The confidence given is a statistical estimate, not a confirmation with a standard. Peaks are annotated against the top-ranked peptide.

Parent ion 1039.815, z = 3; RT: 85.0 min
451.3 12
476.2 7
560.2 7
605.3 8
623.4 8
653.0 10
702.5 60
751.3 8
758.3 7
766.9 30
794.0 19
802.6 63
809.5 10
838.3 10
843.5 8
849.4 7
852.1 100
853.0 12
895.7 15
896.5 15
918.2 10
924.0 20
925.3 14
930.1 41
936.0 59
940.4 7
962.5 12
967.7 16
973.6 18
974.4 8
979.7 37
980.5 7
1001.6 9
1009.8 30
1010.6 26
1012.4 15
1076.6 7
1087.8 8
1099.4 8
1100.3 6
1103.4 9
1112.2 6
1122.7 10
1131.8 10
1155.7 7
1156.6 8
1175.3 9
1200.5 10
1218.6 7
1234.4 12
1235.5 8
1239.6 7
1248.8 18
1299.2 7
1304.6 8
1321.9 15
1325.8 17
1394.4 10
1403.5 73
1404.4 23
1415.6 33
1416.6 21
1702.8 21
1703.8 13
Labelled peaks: 476.2: y3 | 605.3: b3 | 653.0: b9^2 | 702.5: b10^2 or b4-18 | 751.3: y5 | 766.9: b11^2 | 802.6: b12^2 | 838.3: y6 | 849.4: b5 | 852.1: b13^2 | 895.7: b14^2 | 962.5: b6 | 1009.8: b16^2 | 1012.4: y8 | 1076.6: b7 | 1099.4: y9 | 1100.3: y9 isotope | 1131.8: b19-18^2 | 1175.3: b20-18^2 | 1200.5: y10 | 1248.8: b21-18^2 | 1304.6: b9 | 1321.9: b22^2 | 1394.4: b23-18^2 | 1403.5: b23^2 | 1415.6: y12 | 1416.6: y12 isotope | 1702.8: b13 | 1703.8: b13 isotope
Proposed peptide: [TMTpro]-NSVDELNNNVEAVSQTSSSSFQYMY (prob. 99%)
Mods: a TMTpro tag on the N-terminus; Elemental formula: C126[13C]7H202N32[15N]2O50S; Intensity explained: 56%; Cleavages seen: 16 of 24; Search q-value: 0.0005; Source protein: Fibrinogen beta chain (FGB, P02675); Position in protein: 125-149; Protein's organism: Homo sapiens; Cleavage: one end was not made by the enzyme

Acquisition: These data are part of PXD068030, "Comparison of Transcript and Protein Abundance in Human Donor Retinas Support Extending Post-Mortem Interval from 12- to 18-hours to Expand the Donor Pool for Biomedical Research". Sample from Homo sapiens. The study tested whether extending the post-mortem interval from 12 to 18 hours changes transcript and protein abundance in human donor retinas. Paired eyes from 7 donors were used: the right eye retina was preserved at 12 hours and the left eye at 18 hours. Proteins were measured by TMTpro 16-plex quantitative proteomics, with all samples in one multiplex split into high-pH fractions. Experimental condition: material: retina (macular punch inferior to fovea); mixed in multiplex: post-mortem interval 12 h and 18 h, 7 donors; fraction: high pH fraction 22% acetonitrile. Proteins were proteolysed with trypsin. MS/MS on Orbitrap Eclipse, fragmentation by CID. Fragments were measured at unit resolution, so match them within 0.5 m/z.